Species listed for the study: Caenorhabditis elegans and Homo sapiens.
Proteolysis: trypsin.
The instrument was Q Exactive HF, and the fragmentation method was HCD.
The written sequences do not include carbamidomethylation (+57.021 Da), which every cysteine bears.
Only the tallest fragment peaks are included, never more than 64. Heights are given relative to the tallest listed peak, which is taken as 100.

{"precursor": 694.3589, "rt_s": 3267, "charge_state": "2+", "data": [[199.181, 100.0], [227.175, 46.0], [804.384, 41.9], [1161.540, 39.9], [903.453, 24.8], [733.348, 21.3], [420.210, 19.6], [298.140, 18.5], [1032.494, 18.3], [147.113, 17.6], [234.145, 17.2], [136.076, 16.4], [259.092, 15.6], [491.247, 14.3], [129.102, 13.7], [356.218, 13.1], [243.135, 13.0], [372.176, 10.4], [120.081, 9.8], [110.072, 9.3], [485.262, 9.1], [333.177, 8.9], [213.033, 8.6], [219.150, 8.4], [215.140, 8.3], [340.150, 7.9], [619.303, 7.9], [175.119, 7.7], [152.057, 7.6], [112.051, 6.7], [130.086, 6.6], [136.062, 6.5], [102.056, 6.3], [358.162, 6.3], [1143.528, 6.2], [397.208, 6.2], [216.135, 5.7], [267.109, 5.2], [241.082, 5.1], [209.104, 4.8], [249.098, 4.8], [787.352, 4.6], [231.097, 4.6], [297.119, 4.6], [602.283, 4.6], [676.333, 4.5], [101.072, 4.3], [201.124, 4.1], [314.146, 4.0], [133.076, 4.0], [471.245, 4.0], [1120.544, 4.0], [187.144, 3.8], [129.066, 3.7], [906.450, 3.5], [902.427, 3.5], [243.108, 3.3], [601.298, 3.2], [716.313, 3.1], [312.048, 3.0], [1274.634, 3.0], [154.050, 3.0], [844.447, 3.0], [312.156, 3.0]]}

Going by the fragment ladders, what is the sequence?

Given a precursor m/z of 694.3589 and a charge of 2+, the neutral mass equals 1386.703 Da.

y ladder, read from the C-terminal end, beginning with water plus a proton (19.018):
y1 147.113: +128.095 = K
y? 333.177: +186.064 = tentatively W, or A + D, or E + G, order unknown
y? 420.210: +87.033 = S
y? 491.247: +71.037 = A
y? 619.303: +128.056 = Q
y? 733.348: +114.045 = N
y? 804.384: +71.036 = A
y? 903.453: +99.069 = V
y? 1032.494: +129.041 = E
y? 1161.540: +129.046 = E
y? 1274.634: +113.094 = L/I
What is left from the last y ion to MH+: 113.08 = L/I

b series, N-terminal residue first, counted from a proton (1.007):
b2 227.175: +226.168 = perhaps L/I + L/I
b3 356.218: +129.043 = E
b4 485.262: +129.044 = E

Partial sequence: LLEEVANQAS[186.064 Da]K. L = Leu or Ile.

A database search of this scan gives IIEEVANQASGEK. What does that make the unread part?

- GE: calculated 186.064, observed 186.064
The peptide's calculated mass is 1386.699 Da.

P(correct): 0.99
What each peak is:
- 147.113: y1
- 333.177: y3
- 420.210: y4
- 491.247: y5
- 619.303: y6
- 733.348: y7
- 804.384: y8
- 903.453: y9
- 1032.494: y10
- 1161.540: y11
- 1274.634: y12
- 227.175: b2
- 356.218: b3
- 485.262: b4
- 129.102: y1-H2O
- 130.086: y1-NH3
- 601.298: y6-H2O
- 602.283: y6-NH3
- 787.352: y8-NH3
- 1143.528: y11-H2O
- 199.181: a2
- 215.140: IE-CO internal
- 231.097: EE-CO internal
- 241.082: EE-H2O internal
- 243.108: NQ internal
- 243.135: IE internal
- 259.092: EE internal
- 314.146: ANQ internal
- 340.150: EEV-H2O internal
- 358.162: EEV internal
- 372.176: IEE internal
- 471.245: IEEV internal
- 101.072: imm(Q)
- 102.056: imm(E)